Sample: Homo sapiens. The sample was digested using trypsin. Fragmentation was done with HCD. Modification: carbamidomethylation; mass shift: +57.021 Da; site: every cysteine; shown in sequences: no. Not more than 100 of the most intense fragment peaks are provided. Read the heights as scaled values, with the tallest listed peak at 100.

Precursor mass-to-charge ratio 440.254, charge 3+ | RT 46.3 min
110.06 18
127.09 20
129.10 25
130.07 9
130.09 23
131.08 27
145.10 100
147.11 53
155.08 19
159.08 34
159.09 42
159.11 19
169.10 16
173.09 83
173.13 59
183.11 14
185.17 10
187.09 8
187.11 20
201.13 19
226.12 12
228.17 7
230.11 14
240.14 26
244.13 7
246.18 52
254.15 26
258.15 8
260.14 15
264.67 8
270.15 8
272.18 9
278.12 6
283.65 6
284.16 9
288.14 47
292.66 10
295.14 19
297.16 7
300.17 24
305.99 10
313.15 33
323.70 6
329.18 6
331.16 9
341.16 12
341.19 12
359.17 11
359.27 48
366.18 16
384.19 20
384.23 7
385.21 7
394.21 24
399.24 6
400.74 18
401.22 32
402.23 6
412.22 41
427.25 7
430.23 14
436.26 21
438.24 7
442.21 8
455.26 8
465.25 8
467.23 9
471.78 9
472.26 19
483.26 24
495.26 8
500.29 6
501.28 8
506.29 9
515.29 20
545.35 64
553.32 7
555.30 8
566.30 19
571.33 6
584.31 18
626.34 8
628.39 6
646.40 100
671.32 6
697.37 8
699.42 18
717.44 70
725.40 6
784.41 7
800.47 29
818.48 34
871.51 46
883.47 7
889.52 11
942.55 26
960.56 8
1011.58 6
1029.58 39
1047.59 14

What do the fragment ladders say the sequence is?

Precursor neutral mass is 1317.740 Da (m/z 440.254, charge state 3+).

y series, reading in from the C-terminus, initial value water plus a proton (19.018):
y1 147.11: +128.09 = K
y2 246.18: +99.07 = V
y3 359.27: +113.09 = L/I
y4 545.35: +186.08 = W
y5 646.40: +101.05 = T
y6 717.44: +71.04 = A
y7 818.48: +101.04 = T
y8 889.52: +71.04 = A
y9 960.56: +71.04 = A
y10 1047.59: +87.03 = S
Step from the final y ion to the whole peptide (MH+): 271.16 = an open gap

Series: b; read from: N-terminus; start: a proton (1.007):
b2 173.09: +172.08 = tentatively A + T, order unknown
b? 430.23: +257.14 = tentatively E + K, or R + T, order unknown
b? 501.28: +71.05 = A

Between the cleavages of b 173.09 and y 1047.59, by the precursor mass: 99.07 = V

That gives <gap 172.08>VSAATATWLVK; these steps do not settle the rest. Read L as L or I.

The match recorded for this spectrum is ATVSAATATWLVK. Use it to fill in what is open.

172.08 = AT (calculated 172.085)
Whole peptide: calculated 1317.729 Da, measured 1317.740.

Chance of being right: 99%
Peak labels: 129.10 -> y1-H2O | 130.09 -> y1-NH3 | 131.08 -> int SA-CO | 145.10 -> a2 | 147.11 -> y1 | 155.08 -> b2-H2O | 159.08 -> int SA | 159.09 -> W immonium | 159.11 -> int VS-CO | 169.10 -> int VS-H2O | 173.09 -> b2 | 173.13 -> int TV-CO | 183.11 -> int TV-H2O | 187.11 -> int VS | 201.13 -> int TV | 226.12 -> int AAT-H2O | 228.17 -> y2-H2O | 230.11 -> int SAA | 240.14 -> int VSA-H2O | 244.13 -> int AAT | 246.18 -> y2 | 254.15 -> b3-H2O | 258.15 -> int VSA | 260.14 -> int TW-CO | 264.67 -> y4-NH3++ | 288.14 -> int TW | 300.17 -> int WL | 323.70 -> y5++ | 329.18 -> int VSAA | 331.16 -> int SAAT | 341.19 -> b4-H2O | 359.27 -> y3 | 399.24 -> int WLV | 400.74 -> y7-H2O++ | 401.22 -> int TWL | 412.22 -> b5-H2O | 430.23 -> b5 | 436.26 -> y8-H2O++ | 471.78 -> y9-H2O++ | 472.26 -> int ATWL | 483.26 -> b6-H2O | 500.29 -> int TWLV | 501.28 -> b6 | 515.29 -> y10-H2O++ | 545.35 -> y4 | 584.31 -> b7-H2O | 628.39 -> y5-H2O | 646.40 -> y5 | 699.42 -> y6-H2O | 717.44 -> y6 | 800.47 -> y7-H2O | 818.48 -> y7 | 871.51 -> y8-H2O | 889.52 -> y8 | 942.55 -> y9-H2O | 960.56 -> y9 | 1029.58 -> y10-H2O | 1047.59 -> y10